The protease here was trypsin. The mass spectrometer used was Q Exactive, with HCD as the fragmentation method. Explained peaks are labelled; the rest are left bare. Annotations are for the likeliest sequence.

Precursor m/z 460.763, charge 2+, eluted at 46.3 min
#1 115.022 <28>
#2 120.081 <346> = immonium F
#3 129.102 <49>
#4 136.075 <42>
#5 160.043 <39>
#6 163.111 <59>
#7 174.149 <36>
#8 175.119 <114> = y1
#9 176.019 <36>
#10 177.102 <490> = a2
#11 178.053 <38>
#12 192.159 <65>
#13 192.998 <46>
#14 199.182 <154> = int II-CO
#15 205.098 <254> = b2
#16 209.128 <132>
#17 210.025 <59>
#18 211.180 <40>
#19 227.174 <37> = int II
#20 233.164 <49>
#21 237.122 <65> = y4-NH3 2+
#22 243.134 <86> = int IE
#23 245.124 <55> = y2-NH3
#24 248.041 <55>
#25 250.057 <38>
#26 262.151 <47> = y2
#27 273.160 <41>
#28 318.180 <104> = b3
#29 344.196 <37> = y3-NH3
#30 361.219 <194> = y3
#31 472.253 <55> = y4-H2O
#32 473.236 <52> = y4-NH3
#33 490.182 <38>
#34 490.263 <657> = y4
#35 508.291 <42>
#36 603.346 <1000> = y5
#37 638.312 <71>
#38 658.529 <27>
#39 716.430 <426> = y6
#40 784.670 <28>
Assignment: GFIIEVSR [firm]
Formula: C42H69N11O12
Monoisotopic mass: 919.5127 Da
Explained intensity: 80%
Bonds covered: 6 of 7
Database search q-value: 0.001
Neutral mass: 919.511 Da